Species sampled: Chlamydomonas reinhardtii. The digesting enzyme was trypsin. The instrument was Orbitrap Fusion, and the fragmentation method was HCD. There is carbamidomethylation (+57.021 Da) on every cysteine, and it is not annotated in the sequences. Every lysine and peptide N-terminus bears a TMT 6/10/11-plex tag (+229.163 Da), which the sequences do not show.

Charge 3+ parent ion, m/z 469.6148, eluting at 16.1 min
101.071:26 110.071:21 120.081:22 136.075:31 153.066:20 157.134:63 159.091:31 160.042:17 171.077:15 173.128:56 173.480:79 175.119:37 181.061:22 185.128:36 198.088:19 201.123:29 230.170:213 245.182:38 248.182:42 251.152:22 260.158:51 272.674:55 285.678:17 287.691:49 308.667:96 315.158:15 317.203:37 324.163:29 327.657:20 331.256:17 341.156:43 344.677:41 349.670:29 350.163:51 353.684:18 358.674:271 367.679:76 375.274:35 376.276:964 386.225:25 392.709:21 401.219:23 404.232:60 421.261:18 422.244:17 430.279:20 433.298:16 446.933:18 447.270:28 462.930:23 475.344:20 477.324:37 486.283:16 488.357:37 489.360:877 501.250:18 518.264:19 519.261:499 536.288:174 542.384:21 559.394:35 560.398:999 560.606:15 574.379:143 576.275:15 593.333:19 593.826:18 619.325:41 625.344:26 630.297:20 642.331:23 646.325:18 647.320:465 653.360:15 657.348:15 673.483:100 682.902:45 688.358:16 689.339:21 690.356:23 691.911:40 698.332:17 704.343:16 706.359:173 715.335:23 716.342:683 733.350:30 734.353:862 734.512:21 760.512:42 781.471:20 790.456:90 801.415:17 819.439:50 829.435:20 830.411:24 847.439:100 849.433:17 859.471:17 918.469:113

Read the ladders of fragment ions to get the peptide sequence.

The neutral mass calculated from the precursor m/z 469.6148 and charge 3+ is 1405.823 Da.

y series | from C-terminus | start H2O + H+ (19.018):
y1 376.276: +357.258 = K(+229.16)
y2 489.360: +113.084 = L/I
y3 560.398: +71.038 = A
y4 673.483: +113.085 = L/I
y5 760.512: +87.029 = S
MH+ - last y ion: 646.32 = a gap that this step does not resolve

b ions: N-terminus first, starting mass one proton (1.007):
b1 317.203: +316.196 = S with the terminal +229.16
b2 404.232: +87.029 = S
b3 519.261: +115.029 = D
b4 647.320: +128.059 = Q
b5 734.353: +87.033 = S
b6 847.439: +113.086 = L/I
b7 918.469: +71.030 = A
Last b ion to whole peptide (MH+, less water): 470.35 = a gap that fits K(+229.16) + L/I (order open)

This spectrum was matched to SSDQSLALK, which has a computed mass of 1405.818 Da. Note that the steps do not separate L from I.

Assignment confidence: confident, 99%
Fragment assignments:
mz,ion
560.398,y_3
376.276,y_1
489.360,y_2
734.353,b_5
716.342,b_5-H2O
519.261,b_3
647.320,b_4
230.170,tag ion
706.359,a_5
918.469,b_7
847.439,b_6
673.483,y_4
157.134,int. LA-CO
404.232,b_2
173.128,int. SL-CO
819.439,a_6
760.512,y_5
619.325,a_4
245.182,y_2 2+
317.203,b_1
185.128,int. LA
201.123,int. SL
101.071,immonium Q
386.225,b_2-H2O
830.411,b_6-NH3
542.384,y_3-H2O
829.435,b_6-H2O
630.297,b_4-NH3
501.250,b_3-H2O